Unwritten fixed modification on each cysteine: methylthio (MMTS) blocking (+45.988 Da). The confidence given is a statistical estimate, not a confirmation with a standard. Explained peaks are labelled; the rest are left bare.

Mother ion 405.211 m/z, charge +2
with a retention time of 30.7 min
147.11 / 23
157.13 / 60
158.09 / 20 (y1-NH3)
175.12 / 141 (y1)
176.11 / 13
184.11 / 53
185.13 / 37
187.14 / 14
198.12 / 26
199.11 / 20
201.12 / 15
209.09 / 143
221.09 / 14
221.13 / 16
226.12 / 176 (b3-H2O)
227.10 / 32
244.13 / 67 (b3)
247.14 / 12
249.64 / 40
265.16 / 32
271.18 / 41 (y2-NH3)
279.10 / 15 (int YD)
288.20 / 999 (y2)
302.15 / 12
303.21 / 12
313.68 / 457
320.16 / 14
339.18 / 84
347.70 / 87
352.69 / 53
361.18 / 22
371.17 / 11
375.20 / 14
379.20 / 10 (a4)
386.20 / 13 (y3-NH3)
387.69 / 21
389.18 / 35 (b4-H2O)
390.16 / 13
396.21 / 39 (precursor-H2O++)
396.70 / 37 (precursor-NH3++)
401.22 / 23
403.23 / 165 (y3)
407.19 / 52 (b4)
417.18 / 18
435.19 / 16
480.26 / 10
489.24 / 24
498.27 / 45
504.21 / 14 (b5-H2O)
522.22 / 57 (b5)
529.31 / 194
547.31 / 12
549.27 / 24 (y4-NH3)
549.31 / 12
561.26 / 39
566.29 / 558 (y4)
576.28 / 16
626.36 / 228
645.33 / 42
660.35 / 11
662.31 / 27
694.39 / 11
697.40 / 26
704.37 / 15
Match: GVSYDLR 45%; or another sequence or form 55%
Neutral mass: 808.407 Da
Likely interfering peptide: FTADEAR/2 at m/z 405.19, with b3 at 320.16, y3 at 375.20, b4 at 435.19, y5 at 561.26, y6 at 662.31

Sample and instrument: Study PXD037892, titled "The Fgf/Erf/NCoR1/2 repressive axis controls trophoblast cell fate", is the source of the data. Organism(s): Mus musculus. Sample details: strain: TSGFP trophoblast stem cell line; material: trophoblast stem cells; genotype: Tbl1x-3xFlag overexpression; treatment: PD0325901; dose: 3 µM; extract: anti-FLAG co-immunoprecipitation of nuclear extract, on-bead digest; method: Orbitrap Fusion Lumos. The sample was digested using trypsin. Precursor fragmentation: HCD.